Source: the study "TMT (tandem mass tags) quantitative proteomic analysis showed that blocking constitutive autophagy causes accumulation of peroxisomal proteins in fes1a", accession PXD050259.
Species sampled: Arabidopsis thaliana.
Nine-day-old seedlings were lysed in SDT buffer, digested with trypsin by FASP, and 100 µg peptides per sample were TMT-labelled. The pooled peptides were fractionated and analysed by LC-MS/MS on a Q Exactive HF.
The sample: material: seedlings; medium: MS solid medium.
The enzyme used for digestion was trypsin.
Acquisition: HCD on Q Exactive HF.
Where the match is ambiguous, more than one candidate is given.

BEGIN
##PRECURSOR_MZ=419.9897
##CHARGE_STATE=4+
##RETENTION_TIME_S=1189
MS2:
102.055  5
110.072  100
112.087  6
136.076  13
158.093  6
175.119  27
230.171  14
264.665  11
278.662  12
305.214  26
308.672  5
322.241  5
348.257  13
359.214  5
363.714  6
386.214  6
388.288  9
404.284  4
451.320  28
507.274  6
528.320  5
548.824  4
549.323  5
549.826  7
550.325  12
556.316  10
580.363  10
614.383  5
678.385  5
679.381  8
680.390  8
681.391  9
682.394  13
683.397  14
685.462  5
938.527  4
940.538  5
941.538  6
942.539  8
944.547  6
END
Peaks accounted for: 451.32 (y1 +K(+304.21)), 580.36 (y2 +E), 359.21 (y3 2+ +H), 556.32 (b2 +(+304.21)-NH), 278.66 (b2 2+), 363.71 (b4 2+ +VA), 528.32 (a2), 102.06 (Imm-E), 110.07 (Imm-H), 136.08 (Imm-Y), 305.21 (intact tag)
Possible peptides:
1. (+304.21)-NHVAAYHEK(+304.21) (prob. 99%)
Modified residues: a TMTpro tag on the N-terminus and a TMTpro tag on K9
Precursor mass error: +0.3 ppm
Matched intensity: 48%
Bonds covered: 5 of 8
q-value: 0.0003
Species: Arabidopsis thaliana
Observed mass: 1675.930 Da